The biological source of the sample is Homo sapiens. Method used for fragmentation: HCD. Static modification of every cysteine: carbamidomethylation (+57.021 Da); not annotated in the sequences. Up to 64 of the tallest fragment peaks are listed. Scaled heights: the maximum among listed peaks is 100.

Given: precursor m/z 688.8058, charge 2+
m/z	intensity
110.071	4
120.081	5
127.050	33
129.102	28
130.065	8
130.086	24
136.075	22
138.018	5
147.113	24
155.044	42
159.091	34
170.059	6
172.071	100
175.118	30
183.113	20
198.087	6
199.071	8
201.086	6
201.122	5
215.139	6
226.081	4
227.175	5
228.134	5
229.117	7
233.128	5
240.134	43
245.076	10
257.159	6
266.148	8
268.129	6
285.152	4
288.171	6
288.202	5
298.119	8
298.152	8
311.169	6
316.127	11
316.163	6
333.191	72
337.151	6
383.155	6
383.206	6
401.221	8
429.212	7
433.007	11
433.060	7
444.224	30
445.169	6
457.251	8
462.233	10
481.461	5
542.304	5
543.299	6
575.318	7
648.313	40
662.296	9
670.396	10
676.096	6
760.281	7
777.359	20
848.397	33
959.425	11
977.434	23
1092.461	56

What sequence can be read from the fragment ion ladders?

A neutral mass of 1375.597 Da follows from the precursor at m/z 688.8058 with charge 2+.

Reading from the C-terminal end, the y series starts at water plus a proton (19.018):
y1 147.113: +128.095 = K
y2 333.191: +186.078 = W
y3 462.233: +129.042 = E
y4 648.313: +186.080 = W
y5 777.359: +129.046 = E
y6 848.397: +71.038 = A
y7 977.434: +129.037 = E
y8 1092.461: +115.027 = D
The last y ion falls 284.14 short of MH+, which corresponds to possibly F + H, or Q + R

b series read N-terminus first; origin at a proton (1.007):
b2 172.071: +171.064 = possibly G + N
b3 285.152: +113.081 = L/I

Result: [171.064 Da]LDEAEWEWK, incomplete where a mass is shown. L = Leu or Ile.

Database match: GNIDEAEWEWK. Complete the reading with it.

GN accounts for the 171.064 gap (calc. 171.064).
Peptide mass: 1375.604 Da (calculated).

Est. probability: 99%
Fragment ions: [(129.102, "y1-H2O"), (130.086, "y1-NH3"), (147.113, "y1"), (155.044, "b2-NH3"), (159.091, "immonium W"), (172.071, "b2"), (201.086, "internal-EA"), (201.122, "internal-ID-CO"), (228.134, "internal-NI"), (229.117, "internal-ID"), (245.076, "internal-DE"), (257.159, "a3"), (268.129, "b3-NH3"), (285.152, "b3"), (298.119, "internal-EW-H2O"), (316.127, "internal-EW"), (316.163, "y2-NH3"), (333.191, "y2"), (383.155, "b4-NH3"), (444.224, "y3-H2O"), (445.169, "internal-EWE"), (462.233, "y3"), (648.313, "y4"), (777.359, "y5"), (848.397, "y6"), (959.425, "y7-H2O"), (977.434, "y7"), (1092.461, "y8")]